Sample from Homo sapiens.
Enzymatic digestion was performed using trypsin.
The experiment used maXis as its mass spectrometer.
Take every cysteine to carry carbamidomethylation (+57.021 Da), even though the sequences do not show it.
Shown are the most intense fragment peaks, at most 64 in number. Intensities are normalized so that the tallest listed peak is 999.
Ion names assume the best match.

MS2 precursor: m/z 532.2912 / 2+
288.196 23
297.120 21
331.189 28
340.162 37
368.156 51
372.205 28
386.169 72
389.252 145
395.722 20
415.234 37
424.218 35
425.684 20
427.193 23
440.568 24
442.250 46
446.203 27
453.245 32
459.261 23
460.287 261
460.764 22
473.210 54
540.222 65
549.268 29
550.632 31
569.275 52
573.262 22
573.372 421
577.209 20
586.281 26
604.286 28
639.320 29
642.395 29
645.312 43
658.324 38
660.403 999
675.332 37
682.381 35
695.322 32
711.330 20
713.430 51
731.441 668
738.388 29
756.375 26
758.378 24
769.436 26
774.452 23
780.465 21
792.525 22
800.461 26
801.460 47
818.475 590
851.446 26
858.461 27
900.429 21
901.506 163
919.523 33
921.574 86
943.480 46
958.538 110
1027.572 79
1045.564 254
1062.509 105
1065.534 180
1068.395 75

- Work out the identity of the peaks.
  [(460.287, "y5"), (573.372, "y6 +L"), (660.403, "y7 +S"), (731.441, "y8 +A"), (818.475, "y9 +S"), (919.523, "y10 +T"), (642.395, "y7-H2O"), (713.430, "y8-H2O"), (800.461, "y9-H2O"), (901.506, "y10-H2O"), (958.538, "y11-H2O"), (386.169, "b5-H2O"), (473.210, "b6-H2O")]

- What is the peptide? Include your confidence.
  SGTSASLAISGL
Est. probability: 0.90